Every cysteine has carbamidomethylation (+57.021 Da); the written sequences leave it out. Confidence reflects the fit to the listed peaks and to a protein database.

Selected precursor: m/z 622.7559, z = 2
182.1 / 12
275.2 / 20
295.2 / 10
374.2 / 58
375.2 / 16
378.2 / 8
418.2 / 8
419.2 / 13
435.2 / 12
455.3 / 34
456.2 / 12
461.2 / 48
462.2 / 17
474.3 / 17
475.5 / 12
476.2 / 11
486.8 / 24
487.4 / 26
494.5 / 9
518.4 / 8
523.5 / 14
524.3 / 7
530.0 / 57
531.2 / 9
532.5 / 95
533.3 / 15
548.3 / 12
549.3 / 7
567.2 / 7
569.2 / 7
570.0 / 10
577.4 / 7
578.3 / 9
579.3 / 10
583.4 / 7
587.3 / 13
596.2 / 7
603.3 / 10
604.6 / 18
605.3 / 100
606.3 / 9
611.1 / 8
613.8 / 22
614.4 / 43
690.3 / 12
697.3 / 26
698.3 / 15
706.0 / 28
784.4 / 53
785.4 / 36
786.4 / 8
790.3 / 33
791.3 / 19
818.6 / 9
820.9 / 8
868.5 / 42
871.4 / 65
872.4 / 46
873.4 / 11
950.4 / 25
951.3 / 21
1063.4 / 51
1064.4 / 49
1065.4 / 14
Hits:
#1 NCVSSGGQCLY	0.99
Modified residues: only the fixed ones
Elemental formula: C49H77N15O19S2
Error: +0.9 ppm
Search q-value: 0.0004
Organism: Homo sapiens
Residues the ladder does not order: N1-C2
Assignments: 182.1 -> y1, 295.2 -> y2, 455.3 -> y3, 583.4 -> y4, 697.3 -> y6, 784.4 -> y7, 871.4 -> y8, 275.2 -> b2, 374.2 -> b3, 461.2 -> b4, 548.3 -> b5, 605.3 -> b6, 790.3 -> b8, 950.4 -> b9, 1063.4 -> b10, 531.2 -> b5-NH3, 587.3 -> b6-H2O, 577.4 -> a6, 613.8 -> precursor-H2O++, 375.2 -> b3 M+1, 456.2 -> y3 M+1, 462.2 -> b4 M+1, 606.3 -> b6 M+1, 698.3 -> y6 M+1, 791.3 -> b8 M+1, 872.4 -> y8 M+1

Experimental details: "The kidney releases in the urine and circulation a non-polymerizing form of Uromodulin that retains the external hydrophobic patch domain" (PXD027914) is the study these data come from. Derived from Homo sapiens. Conditions of this sample: method: Orbitrap Fusion Lumos, chymotrypsin digest, CID. Proteolysis was carried out with chymotrypsin. Fragmentation = CID. Fragments were measured at unit resolution, so match them within 0.5 m/z.